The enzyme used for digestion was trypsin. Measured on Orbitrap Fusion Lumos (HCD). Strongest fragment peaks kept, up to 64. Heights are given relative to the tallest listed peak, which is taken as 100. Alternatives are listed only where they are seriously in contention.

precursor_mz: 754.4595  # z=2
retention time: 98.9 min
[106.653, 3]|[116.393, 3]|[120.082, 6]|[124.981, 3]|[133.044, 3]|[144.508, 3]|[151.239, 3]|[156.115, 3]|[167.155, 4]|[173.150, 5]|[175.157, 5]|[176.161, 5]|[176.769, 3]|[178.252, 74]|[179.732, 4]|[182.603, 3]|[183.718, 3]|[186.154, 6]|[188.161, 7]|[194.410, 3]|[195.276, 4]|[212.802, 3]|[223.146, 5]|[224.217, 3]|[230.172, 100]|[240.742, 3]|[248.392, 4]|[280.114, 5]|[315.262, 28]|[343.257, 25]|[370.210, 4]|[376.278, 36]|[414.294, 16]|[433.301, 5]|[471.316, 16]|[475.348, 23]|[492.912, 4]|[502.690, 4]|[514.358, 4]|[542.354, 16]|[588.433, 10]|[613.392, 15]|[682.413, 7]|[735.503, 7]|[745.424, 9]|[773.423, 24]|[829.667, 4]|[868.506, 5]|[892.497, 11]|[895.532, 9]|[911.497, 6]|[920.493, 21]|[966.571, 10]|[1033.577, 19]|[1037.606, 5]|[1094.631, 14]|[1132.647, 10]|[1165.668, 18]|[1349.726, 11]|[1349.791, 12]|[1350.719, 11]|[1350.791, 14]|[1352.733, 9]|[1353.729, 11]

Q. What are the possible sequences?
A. {"[TMT6plex]-IAGAAC[Carbamidomethyl]FIVK[TMT6plex]": 0.99}

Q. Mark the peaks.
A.
immonium F: 120.082
immonium C(cam): 133.044
intact tag: 230.172
a1: 315.262
b1: 343.257
y1: 376.278
b2: 414.294
b3: 471.316
y2: 475.348
a4: 514.358
b4: 542.354
y3: 588.433
b5: 613.392
y4: 735.503
a6: 745.424
b6: 773.423
a7: 892.497
y5: 895.532
b7: 920.493
y6: 966.571
b8: 1033.577
y7: 1037.606
y8: 1094.631
b9: 1132.647
y9: 1165.668

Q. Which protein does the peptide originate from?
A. Transcriptional regulator, AsnC family (Dhaf_2206, B8FSM9), residues 97 to 106.